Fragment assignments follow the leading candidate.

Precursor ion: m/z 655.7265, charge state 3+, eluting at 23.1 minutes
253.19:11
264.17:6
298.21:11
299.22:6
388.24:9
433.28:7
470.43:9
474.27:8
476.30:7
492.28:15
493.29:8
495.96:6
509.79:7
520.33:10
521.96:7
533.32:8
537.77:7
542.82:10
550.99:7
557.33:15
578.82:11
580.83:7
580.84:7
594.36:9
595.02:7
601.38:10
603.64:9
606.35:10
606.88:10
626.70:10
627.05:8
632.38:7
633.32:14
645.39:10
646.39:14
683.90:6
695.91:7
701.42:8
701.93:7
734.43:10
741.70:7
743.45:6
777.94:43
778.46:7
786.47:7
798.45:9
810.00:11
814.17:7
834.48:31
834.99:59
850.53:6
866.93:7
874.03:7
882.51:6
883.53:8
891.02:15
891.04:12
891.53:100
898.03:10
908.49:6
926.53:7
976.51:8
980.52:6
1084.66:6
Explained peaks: 891.53 = b16-H2O++, 834.99 = y14++ 13C, 777.94 = y13++, 834.48 = y14++, 891.02 = y15++, 492.28 = y4, 298.21 = b3, 542.82 = y9++, 606.88 = y10++, 474.27 = y4-H2O, 476.30 = internal KIHP, 882.51 = y15-NH3++, 1084.66 = y9
Putative peptide: ALILNNNKLTKIHPKTF
How sure: probable
Modified residues: none | Cleavages seen: 6 of 16 | Protein's organism: Mus musculus | Residues the ladder does not order: A1-L2, L9-H13, P14-F17

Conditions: The material is from Mus musculus. Sample details: material: muscle; extract: endogenous peptide extract. Protease: none. Which instrument? timsTOF HT.